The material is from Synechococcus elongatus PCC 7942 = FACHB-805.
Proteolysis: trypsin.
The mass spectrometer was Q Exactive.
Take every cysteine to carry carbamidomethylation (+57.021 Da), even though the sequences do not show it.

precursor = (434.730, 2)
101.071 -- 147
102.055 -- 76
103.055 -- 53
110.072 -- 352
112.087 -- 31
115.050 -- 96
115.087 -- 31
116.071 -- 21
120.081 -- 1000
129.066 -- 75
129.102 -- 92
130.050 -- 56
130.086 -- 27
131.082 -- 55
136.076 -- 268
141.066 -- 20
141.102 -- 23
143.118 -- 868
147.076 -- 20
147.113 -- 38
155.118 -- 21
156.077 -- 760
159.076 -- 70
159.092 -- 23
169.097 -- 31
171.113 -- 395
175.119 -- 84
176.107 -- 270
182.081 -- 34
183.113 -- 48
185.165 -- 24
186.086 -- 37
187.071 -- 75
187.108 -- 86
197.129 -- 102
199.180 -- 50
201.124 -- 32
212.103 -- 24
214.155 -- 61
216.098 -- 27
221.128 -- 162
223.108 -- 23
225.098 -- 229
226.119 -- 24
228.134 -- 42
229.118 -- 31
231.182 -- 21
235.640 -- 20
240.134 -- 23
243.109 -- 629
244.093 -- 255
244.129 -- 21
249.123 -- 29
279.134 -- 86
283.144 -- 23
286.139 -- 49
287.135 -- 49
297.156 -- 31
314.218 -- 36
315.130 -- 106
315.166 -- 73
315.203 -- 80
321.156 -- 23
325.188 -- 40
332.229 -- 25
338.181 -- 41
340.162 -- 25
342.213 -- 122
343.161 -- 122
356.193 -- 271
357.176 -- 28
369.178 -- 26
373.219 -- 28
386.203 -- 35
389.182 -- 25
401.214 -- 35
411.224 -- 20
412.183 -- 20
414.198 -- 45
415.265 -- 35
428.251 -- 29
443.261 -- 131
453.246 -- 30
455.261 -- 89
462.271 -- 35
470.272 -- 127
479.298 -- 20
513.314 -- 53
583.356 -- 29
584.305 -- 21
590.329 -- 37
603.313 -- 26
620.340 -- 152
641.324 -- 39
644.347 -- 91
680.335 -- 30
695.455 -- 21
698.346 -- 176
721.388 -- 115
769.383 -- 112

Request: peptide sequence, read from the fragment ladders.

Neutral mass 867.445 Da (precursor m/z 434.730, 2+).

y series from the C-terminal end, starting value H2O + H+ (19.018):
y1 156.077: +137.059 = H
y2 243.109: +87.032 = S
y3 356.193: +113.084 = L/I
y4 455.261: +99.068 = V
y5 584.305: +129.044 = E
y6 641.324: +57.019 = G
y7 698.346: +57.022 = G
y8 769.383: +71.037 = A
Last y ion to whole peptide (MH+): 99.07 = V

b ions in order from the N-terminus, measured from a proton (1.007):
b2 171.113: +170.106 = maybe A + V, or G + L/I; order not shown
b3 228.134: +57.021 = G
b? 414.198: +186.064 = maybe W, or A + D, or E + G; order not shown

The peptide matched here is VAGGEVLSH; its mass is calculated as 867.445 Da. The steps do not tell L from I, so the letters chosen there are not shown by the ladders.

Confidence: 99%
Interpreted peaks: AG-CO internal = 101.07; imm(E) = 102.06; imm(H) = 110.07; GG internal = 115.05; AG internal = 129.07; a2 = 143.12; y1 = 156.08; GE-CO internal = 159.08; b2 = 171.11; LS-H2O internal = 183.11; AGG internal = 186.09; GE internal = 187.07; LS internal = 201.12; y2-H2O = 225.10; b3 = 228.13; EV internal = 229.12; y2 = 243.11; GGE internal = 244.09; GEV internal = 286.14; AGGE internal = 315.13; y3-H2O = 338.18; GGEV internal = 343.16; y3 = 356.19; a5 = 386.20; b5 = 414.20; y4 = 455.26; y5 = 584.31; y6 = 641.32; y7-H2O = 680.34; y7 = 698.35; y8 = 769.38